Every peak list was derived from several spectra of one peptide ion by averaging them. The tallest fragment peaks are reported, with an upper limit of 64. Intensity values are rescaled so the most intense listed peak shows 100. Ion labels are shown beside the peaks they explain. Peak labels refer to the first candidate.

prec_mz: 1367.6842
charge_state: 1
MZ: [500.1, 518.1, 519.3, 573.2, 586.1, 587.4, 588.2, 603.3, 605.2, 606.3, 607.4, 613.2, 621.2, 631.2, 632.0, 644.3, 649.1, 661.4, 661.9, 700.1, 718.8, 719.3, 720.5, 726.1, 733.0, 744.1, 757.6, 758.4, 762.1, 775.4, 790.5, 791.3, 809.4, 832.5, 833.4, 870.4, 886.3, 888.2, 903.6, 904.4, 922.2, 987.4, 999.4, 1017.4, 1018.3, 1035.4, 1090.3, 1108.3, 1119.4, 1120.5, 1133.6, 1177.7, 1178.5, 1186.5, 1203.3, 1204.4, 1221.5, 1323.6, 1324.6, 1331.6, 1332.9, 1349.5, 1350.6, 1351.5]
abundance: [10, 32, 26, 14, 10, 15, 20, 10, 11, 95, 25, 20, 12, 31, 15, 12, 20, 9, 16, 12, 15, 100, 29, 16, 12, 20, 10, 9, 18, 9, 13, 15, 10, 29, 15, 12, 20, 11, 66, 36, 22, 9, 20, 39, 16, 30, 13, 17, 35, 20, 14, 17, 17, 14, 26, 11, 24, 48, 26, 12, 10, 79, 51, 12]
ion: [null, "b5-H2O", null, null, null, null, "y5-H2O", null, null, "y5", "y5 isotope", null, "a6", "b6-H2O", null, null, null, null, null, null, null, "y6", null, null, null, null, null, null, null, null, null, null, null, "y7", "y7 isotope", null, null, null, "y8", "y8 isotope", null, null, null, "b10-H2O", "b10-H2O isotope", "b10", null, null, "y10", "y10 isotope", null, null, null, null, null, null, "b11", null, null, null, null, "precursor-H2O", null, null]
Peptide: TFSEAIISGEWK
Estimated probability: 0.99
PTMs: none | Backbone bonds with an ion: 7 of 11 | From protein: Glucose-6-phosphate isomerase (pgi, P0A6T1) | Residues: 129-140

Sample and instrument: Taxonomy: Escherichia coli. Acquired with CID fragmentation. Low-resolution MS/MS; allow 0.5 m/z on fragment masses.